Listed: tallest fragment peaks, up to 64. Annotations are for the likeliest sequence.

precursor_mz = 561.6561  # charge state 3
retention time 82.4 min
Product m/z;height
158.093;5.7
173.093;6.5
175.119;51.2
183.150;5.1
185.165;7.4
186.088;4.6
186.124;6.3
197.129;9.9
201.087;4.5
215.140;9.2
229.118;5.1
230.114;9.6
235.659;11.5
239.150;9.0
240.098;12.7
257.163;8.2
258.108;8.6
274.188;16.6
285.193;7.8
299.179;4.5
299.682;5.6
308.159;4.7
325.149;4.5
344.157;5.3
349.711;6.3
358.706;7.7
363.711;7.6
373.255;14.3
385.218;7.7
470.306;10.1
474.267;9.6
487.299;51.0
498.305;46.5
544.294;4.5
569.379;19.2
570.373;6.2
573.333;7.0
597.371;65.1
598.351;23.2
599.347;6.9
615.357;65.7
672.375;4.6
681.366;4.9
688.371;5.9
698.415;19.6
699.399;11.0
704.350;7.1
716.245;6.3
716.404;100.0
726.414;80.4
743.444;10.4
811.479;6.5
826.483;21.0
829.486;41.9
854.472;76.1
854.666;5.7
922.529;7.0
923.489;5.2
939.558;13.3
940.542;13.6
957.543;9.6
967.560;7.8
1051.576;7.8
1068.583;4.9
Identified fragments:
175.119 → y1+ +R
274.188 → y2+ +V
373.255 → y3+ +V
487.299 → y4+ +N
615.357 → y5+ +Q
716.404 → y6+ +T
358.706 → y6++
829.486 → y7+ +L
957.543 → y8+ +Q
385.218 → b3+ +VRE
498.305 → b4+ +I
597.371 → b5+ +V
726.414 → b6+ +E
363.711 → b6++
854.472 → b7+ +Q
967.560 → b8+ +L
158.093 → y1-NH3+
257.163 → y2-NH3+
811.479 → y7-H2O+
239.150 → b2-NH3+
1051.576 → b9-NH3+
470.306 → a4+
569.379 → a5+
698.415 → a6+
939.558 → a8+
197.129 → int. LT-H2O
215.140 → int. LT
229.118 → int. VE
230.114 → int. TQ
240.098 → int. EQ-H2O
258.108 → int. EQ
344.157 → int. TQN
Peptide call: VREIVEQLTQNVVR 99%
Mods: none; Molecular formula: C72H127N23O23; Monoisotopic mass: 1681.9475 Da; Precursor mass error: -0.6 ppm; Share of listed intensity explained: 77%; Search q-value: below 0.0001; Species: Cupriavidus metallidurans; Neutral mass: 1681.946 Da; Residues whose order the peaks leave open: V1-E3

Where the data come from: The sample was prepared from Cupriavidus metallidurans CH34. Sample details: medium: Tris-buffered mineral salt medium with sodium gluconate. The peptides result from digestion with trypsin. MS instrument: Orbitrap Exploris 480 | fragmentation: HCD.